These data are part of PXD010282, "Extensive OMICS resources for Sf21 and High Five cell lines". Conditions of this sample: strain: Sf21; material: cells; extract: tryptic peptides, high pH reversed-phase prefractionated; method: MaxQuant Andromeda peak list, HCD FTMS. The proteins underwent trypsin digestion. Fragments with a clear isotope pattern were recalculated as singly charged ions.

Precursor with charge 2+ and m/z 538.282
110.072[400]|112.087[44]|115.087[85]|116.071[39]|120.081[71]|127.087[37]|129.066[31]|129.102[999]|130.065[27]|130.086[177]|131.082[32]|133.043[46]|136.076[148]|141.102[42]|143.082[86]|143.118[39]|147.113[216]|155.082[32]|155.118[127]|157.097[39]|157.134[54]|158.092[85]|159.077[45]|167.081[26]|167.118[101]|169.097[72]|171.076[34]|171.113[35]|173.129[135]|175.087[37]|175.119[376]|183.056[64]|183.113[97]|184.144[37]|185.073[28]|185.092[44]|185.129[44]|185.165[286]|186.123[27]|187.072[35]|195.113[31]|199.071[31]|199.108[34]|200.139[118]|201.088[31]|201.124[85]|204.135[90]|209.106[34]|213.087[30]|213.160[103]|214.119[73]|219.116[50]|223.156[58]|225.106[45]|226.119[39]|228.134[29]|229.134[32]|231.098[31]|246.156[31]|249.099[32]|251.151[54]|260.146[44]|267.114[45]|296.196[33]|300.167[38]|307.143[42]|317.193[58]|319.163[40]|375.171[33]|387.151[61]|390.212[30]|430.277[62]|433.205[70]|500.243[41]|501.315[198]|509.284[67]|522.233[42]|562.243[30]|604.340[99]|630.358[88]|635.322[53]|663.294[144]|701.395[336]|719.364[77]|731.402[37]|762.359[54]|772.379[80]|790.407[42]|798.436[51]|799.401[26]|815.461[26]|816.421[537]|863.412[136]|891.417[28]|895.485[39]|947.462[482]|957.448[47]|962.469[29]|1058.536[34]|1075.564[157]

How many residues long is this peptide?
10 amino acid residues.

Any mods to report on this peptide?
No, none to report.

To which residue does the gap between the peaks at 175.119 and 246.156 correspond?
Observed difference: 71.037. Matching residue: alanine (A). Residue mass: 71.037.

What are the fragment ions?
y1 +R = 175.119, y2 +A = 246.156, y3 +A = 317.193, y4 +I = 430.277, y5 +A = 501.315, y6 +E = 630.358, y7 +A = 701.395, y8 +D = 816.421, y9 +M = 947.462, b2 +KM = 260.146, b3 +D = 375.171, y1-17 = 158.092, y3-17 = 300.167, y8-17 = 799.401, p = 1075.564, int. DAEA = 387.151, Imm-R-17 = 112.087

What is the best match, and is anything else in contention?
KMDAEAIAAR 0.99

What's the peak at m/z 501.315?
The identity of the m/z 501.315 peak is y5: the last 5 residues (AIAAR), charge 1+.